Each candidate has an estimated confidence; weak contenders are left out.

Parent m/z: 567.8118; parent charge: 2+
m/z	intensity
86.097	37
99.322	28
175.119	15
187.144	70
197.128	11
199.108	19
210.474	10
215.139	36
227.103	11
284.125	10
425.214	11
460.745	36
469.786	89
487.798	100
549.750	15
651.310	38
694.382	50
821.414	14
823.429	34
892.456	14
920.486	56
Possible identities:
* TIPEGIVYSR (0.99)
Modified residues: none
Formula: C51H83N13O16
Cleavages seen: 5 of 9
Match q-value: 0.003
Protein match: Ribosome assembly factor MRT4 (MRT4, P33201)
Position in protein: 136-145
Organism: Saccharomyces cerevisiae
Specificity: one end was not made by the enzyme
Peaks accounted for:
86.097	37	immonium L/I
99.322	28	none
175.119	15	y1
187.144	70	a2
197.128	11	b2-H2O
199.108	19	internal PE-CO
210.474	10	none
215.139	36	b2
227.103	11	internal PE
284.125	10	internal PEG
425.214	11	y3
460.745	36	y8++
469.786	89	none
487.798	100	none
549.750	15	none
651.310	38	none
694.382	50	y6
821.414	14	none
823.429	34	y7
892.456	14	none
920.486	56	y8

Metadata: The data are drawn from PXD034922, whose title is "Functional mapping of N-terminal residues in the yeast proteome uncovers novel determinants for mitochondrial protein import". Species of origin: Saccharomyces cerevisiae. Conditions of this sample: strain: BY4741; material: cells; genotype: MAK3-protein A tagged; treatment: bait Mak3p (NatC); extract: IgG affinity purification of translating ribosomes (sel-TRAP). Protease for the digest: trypsin. Recorded with HCD fragmentation (instrument: Q Exactive).